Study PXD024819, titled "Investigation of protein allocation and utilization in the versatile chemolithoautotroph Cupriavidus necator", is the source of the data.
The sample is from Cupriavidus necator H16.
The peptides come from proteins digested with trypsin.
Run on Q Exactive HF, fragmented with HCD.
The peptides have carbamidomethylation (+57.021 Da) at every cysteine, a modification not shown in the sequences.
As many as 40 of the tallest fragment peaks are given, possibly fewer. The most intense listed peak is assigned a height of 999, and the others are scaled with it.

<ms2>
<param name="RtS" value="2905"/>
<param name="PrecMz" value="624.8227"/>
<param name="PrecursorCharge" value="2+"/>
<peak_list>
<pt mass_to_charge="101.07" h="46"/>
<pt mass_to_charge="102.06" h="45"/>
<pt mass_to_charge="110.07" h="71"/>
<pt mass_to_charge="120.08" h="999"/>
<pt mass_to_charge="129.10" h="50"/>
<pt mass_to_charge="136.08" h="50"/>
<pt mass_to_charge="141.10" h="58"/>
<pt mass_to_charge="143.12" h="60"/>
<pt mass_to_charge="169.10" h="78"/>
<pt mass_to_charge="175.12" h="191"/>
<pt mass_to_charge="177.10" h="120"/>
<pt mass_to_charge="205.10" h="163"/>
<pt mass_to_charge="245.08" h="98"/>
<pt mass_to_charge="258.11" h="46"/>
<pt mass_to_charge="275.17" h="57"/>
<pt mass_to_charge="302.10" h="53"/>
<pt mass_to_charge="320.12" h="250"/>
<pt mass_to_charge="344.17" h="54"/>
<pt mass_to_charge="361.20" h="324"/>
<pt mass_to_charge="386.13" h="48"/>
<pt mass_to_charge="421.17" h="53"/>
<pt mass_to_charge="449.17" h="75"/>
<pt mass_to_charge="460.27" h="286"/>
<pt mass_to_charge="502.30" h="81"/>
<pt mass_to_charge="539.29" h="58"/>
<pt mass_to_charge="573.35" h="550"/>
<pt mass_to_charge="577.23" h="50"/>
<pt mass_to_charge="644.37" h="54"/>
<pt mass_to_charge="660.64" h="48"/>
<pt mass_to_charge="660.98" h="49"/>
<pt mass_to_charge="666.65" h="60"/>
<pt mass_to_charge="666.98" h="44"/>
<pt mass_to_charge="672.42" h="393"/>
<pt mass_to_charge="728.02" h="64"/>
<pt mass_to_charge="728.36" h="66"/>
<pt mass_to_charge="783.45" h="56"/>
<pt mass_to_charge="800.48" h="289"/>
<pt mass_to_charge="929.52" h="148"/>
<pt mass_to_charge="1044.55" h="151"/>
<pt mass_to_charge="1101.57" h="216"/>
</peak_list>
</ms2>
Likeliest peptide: FGDEQVLVWR
Match probability: 99%
Modifications: none
Matched intensity: 82%
From protein: 2,3-bisphosphoglycerate-dependent phosphoglycerate mutase (gpmA, Q0KET8)
Residues: 105-114
Species: Cupriavidus necator
Precursor neutral mass: 1247.631 Da
Residues whose order the peaks leave open: none
Identified fragments:
y1+	175.12
y2+	361.20
y3+	460.27
y4+	573.35
y5+	672.42
y6+	800.48
y7+	929.52
y8+	1044.55
y9+	1101.57
b2+	205.10
b3+	320.12
b4+	449.17
b5+	577.23
y2-NH3+	344.17
y6-NH3+	783.45
a2+	177.10
a4+	421.17
DE internal	245.08
EQ internal	258.11
GDE internal	302.10
immonium Q	101.07
immonium E	102.06
immonium F	120.08